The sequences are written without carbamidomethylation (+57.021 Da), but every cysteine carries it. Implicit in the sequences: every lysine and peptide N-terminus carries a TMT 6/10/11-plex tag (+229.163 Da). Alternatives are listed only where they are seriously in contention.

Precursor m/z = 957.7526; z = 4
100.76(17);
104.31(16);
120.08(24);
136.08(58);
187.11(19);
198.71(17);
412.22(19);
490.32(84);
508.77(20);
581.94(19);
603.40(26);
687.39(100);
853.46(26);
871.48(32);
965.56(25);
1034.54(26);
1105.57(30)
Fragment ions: 120.08 [immonium F] | 136.08 [immonium Y] | 187.11 [internal SV] | 412.22 [internal PSVQ] | 490.32 [y2] | 603.40 [y3] | 687.39 [b4] | 853.46 [b6-18] | 871.48 [b6] | 965.56 [y6] | 1034.54 [b7] | 1105.57 [b8]
Peptide: ISQEPSYALSVSDFTDLPSVQQQLFTNINK
P(correct): 0.60
Precursor neutral mass: 3826.981 Da

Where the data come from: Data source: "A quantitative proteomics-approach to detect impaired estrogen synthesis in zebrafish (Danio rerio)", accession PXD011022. Sample from Danio rerio. Sample conditions: material: testis; time: 21 days exposure. Protein digestion was performed with trypsin. Instrument: Q Exactive.